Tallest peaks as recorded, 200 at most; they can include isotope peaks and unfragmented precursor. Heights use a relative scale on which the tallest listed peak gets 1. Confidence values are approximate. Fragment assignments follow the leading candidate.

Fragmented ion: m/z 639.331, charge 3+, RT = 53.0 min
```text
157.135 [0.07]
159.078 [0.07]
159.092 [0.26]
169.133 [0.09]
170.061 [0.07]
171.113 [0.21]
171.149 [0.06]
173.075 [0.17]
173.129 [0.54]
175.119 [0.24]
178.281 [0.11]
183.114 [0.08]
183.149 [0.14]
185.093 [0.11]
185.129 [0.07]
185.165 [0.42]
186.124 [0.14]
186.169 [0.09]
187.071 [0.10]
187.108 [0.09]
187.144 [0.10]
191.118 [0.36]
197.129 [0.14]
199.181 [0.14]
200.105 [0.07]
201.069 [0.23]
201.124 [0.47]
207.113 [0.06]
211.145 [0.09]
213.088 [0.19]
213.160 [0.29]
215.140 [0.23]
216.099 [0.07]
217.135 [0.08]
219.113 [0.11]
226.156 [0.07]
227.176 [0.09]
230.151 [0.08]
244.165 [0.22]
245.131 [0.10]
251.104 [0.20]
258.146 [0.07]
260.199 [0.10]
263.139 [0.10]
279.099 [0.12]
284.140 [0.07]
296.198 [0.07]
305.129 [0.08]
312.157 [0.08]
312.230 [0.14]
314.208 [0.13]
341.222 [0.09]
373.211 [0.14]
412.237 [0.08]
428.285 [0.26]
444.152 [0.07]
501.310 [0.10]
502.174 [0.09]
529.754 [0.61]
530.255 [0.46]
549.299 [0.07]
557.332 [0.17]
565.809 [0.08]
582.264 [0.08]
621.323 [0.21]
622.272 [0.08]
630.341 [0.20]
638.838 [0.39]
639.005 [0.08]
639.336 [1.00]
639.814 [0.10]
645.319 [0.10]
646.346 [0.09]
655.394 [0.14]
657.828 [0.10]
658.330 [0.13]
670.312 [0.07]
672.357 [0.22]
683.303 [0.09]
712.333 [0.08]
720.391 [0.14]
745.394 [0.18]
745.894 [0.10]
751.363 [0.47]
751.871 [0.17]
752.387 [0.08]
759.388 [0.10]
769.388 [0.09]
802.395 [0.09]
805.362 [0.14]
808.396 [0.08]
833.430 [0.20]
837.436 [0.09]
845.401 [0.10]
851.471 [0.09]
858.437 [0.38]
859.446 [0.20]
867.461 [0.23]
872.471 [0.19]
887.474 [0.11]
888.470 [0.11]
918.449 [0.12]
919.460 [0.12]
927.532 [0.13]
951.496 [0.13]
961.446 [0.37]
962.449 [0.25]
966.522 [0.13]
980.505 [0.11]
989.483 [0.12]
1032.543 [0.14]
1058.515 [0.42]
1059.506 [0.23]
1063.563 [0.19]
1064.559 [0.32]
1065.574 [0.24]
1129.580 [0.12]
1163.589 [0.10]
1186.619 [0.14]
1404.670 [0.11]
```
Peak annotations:
373.211,y3
187.108,y3(2+)
501.310,y4
630.341,y5
759.388,y6
872.471,y7
1186.619,y11
645.319,y12(2+)
1404.670,y13
751.363,y14(2+)
858.437,y16(2+)
201.124,b2
314.208,b3
258.146,y2-18
183.114,b2-18
296.198,b3-18
712.333,b7-18
173.129,a2
216.099,int GAS
444.152,int PDCGA
Best match: SLLTPDCGASVLEEKPEK
Conf.: 0.98
Mods: none | Calculated monoisotopic mass: 1914.9608 Da | Explained intensity: 18% | Bond coverage: 11 of 17 | Measured neutral mass: 1914.971 Da | Order not fixed by the main ion series: S1-L2, G8-V11, P16-K18

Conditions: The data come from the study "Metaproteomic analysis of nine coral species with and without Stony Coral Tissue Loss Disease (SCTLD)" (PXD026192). Metaproteomic survey of the coral holobiont in nine reef-building coral species sampled as apparently healthy colonies or colonies with Stony Coral Tissue Loss Disease (SCTLD), to find molecular traits of disease progression shared across species. The runs here cover six species. Sample conditions: organism: Colpophyllia natans; material: coral nubbin (tissue with skeleton). Protease used: trypsin. Data acquired on Orbitrap Fusion Lumos.